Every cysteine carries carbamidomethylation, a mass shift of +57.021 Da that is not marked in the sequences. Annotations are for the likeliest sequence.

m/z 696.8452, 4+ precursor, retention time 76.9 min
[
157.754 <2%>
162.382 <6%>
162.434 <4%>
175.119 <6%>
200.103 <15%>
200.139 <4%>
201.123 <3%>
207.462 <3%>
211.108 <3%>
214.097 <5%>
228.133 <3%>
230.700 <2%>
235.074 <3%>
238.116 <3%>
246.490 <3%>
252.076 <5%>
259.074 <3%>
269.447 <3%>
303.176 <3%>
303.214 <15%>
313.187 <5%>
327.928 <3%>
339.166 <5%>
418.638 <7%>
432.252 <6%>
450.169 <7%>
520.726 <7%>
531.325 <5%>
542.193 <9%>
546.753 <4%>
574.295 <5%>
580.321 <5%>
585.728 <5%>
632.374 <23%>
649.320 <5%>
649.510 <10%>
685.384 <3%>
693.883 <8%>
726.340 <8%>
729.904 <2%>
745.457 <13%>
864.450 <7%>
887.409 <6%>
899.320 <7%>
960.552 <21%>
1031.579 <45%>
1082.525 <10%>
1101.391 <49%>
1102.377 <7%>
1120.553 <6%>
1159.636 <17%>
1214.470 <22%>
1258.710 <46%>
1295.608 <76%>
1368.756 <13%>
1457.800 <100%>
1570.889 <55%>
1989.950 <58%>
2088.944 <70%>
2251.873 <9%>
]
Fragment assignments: 175.119 = y1 +R, 303.214 = y2 +K, 432.252 = y3 +E, 531.325 = y4 +V, 632.374 = y5 +T, 745.457 = y6 +I, 960.552 = y8 +SQ, 1031.579 = y9 +A, 1159.636 = y10 +Q, 580.321 = y10^2, 1258.710 = y11 +V, 693.883 = y12^2 +Q, 1457.800 = y13 +A, 1570.889 = y14 +L, 899.320 = b7, 450.169 = b7^2, 1101.391 = b9 +SD, 1214.470 = b10 +L, 1368.756 = y12-18, 685.384 = y12-17^2, 542.193 = b9-18^2, 200.103 = int(AQ), 200.139 = int(QV-28), 201.123 = int(TV), 228.133 = int(QV), 235.074 = int(M[Oxidation]S), 313.187 = int(LAQ)
Sequence: NNHQEEM[Oxidation]SDLLAQVQASQITVEKR - 75%; something else - 25%
Observed mass: 2783.352 Da

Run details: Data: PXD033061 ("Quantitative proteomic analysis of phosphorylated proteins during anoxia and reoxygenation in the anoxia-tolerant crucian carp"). Biological source: Carassius carassius. Recorded for this sample: material: brain; extract: phosphopeptides (TiO2 enrichment). Proteolysis: trypsin. Instrument for these spectra: Q Exactive.